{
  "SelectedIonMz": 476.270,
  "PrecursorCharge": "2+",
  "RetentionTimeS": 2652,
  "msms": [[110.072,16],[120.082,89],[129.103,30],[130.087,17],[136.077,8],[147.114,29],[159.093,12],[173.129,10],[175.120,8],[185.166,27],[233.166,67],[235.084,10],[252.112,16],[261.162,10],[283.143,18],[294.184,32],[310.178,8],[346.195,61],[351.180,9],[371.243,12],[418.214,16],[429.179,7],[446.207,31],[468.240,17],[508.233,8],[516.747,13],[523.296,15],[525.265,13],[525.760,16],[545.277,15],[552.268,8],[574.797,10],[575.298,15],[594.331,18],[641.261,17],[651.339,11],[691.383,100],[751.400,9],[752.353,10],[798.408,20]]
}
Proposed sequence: LFPANYVK (75%); else IFPANYVK (15%)
I/L variants: identical fragment masses.
Observed mass: 950.525 Da
What each peak is under the best match: 120.08 is immonium F, 129.10 is y1-H2O, 130.09 is y1-NH3, 136.08 is immonium Y, 147.11 is y1, 233.17 is a2, 261.16 is b2, 283.14 is int PAN, 346.20 is y6++, 446.21 is int PANY, 523.30 is y4, 545.28 is int PANYV, 594.33 is y5, 691.38 is y6

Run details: Organism: Homo sapiens. Precursor fragmentation: HCD.